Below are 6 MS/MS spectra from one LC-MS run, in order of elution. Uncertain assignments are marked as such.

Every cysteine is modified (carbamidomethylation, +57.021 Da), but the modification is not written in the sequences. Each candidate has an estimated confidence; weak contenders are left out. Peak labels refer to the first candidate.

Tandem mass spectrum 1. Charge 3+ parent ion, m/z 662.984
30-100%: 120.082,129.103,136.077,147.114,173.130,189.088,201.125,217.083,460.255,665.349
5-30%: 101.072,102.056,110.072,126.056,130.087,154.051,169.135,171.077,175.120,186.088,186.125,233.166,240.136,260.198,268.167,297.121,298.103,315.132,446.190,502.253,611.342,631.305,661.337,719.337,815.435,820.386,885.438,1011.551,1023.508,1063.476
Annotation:
147.11: y(1)+
260.20: y(2)+
611.34: y(5)+
885.44: y(15)++
217.08: b(2)+
129.10: y(1)-H2O+
130.09: y(1)-NH3+
189.09: a(2)+
101.07: Q immonium
102.06: E immonium
136.08: Y immonium
Ranked matches:
  SESIEKEQDNSQTSYLK via the M+1 peak	85%
Bonds covered: 4 of 16
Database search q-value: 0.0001
From protein: Lon protease homolog, mitochondrial (PIM1, Q5A6N1)
Protein's organism: Candida albicans

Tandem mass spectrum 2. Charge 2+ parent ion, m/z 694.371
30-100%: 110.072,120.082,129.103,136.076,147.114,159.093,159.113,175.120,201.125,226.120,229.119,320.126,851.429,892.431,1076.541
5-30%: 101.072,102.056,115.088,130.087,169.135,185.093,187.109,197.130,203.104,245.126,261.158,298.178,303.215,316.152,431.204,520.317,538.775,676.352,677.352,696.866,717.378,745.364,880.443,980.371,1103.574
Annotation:
147.11: y(1)+
520.32: y(4)+
187.11: b(2)+
316.15: b(3)+
129.10: y(1)-H2O+
130.09: y(1)-NH3+
159.11: a(2)+
102.06: E immonium
110.07: H immonium
136.08: Y immonium
Ranked matches:
  SVELAETHPLYK via the M+1 peak	30%
  ANNNNNLSRSRK	15%

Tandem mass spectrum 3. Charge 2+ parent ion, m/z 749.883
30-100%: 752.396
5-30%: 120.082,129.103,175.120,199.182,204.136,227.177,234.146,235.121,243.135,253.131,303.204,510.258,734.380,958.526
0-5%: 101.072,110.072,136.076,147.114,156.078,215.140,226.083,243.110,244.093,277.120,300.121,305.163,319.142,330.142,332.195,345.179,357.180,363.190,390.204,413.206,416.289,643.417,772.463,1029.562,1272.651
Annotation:
156.08: y(1)+
253.13: y(2)+
235.12: y(2)-H2O+
101.07: Q immonium
110.07: H immonium
136.08: Y immonium
Ranked matches:
  LSNQYVINSGAVPH	35%

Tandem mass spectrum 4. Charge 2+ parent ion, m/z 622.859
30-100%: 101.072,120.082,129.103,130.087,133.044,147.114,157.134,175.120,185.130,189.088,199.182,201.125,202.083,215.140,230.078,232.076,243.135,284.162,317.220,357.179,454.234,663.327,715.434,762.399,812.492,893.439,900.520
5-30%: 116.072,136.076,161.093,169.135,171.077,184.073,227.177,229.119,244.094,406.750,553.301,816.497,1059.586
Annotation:
175.12: y(1)+
816.50: y(7)+
1059.59: y(9)+
185.13: b(2)+
157.13: a(2)+
101.07: Q immonium
Ranked matches:
  IADQTLNSIIR via the M+1 peak	75%

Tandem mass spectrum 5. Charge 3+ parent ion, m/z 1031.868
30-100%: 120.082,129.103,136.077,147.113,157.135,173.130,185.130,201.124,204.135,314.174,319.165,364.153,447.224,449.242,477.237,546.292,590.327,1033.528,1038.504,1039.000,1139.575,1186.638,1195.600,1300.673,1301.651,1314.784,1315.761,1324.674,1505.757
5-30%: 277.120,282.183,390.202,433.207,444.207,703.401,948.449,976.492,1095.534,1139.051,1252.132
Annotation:
147.11: y(1)+
204.14: y(2)+
319.17: y(3)+
433.21: y(4)+
546.29: y(5)+
1039.00: y(18)++
1095.53: y(19)++
1139.05: y(20)++
1195.60: y(21)++
1252.13: y(22)++
185.13: b(2)+
314.17: b(3)+
477.24: b(4)+
590.33: b(5)+
703.40: b(6)+
129.10: y(1)-H2O+
157.14: a(2)+
449.24: a(4)+
173.13: internal LS-CO
201.12: internal LS
364.15: internal AEY
136.08: Y immonium
Ranked matches:
  IAEYLILSLPQSTHAHEWLEQSLNN[+0.9840]GK via the M+1 peak	90%
Bonds covered: 13 of 26
From protein: V-type proton ATPase subunit C (VMA5, Q5A2U9)
Protein's organism: Candida albicans

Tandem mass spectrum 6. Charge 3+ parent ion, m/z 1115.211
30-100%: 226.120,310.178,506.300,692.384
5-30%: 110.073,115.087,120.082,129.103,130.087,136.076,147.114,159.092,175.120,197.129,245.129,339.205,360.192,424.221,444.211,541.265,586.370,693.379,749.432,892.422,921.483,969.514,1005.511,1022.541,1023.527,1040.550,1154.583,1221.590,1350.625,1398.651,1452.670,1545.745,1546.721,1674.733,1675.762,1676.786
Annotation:
147.11: y(1)+
310.18: y(2)+
506.30: y(4)+
692.38: y(5)+
921.48: y(7)+
1221.59: y(10)+
1350.63: y(11)+
1022.54: b(9)+
129.10: y(1)-H2O+
130.09: y(1)-NH3+
892.42: b(8)-NH3+
1005.51: b(9)-NH3+
197.13: internal PV
226.12: internal PQ
339.21: internal PQI
360.19: internal PVY
424.22: internal PTPQ
444.21: internal QISD
541.27: internal PQISD
120.08: F immonium
136.08: Y immonium
159.09: W immonium
Ranked matches:
  YGLTFVNNIPTPQISDMTEDNATQWPVYK via the M+1 peak	85%
Bonds covered: 8 of 28
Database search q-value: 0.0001
From protein: TauD/TfdA-like domain-containing protein (CAALFM_C704310CA, A0A1D8PRK5)
Protein's organism: Candida albicans

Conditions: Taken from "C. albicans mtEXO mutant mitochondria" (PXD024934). This one is from Candida albicans. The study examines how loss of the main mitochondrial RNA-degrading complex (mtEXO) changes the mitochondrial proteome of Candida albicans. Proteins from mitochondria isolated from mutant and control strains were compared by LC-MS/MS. The protease here was trypsin. Measured on LTQ Orbitrap Elite (HCD).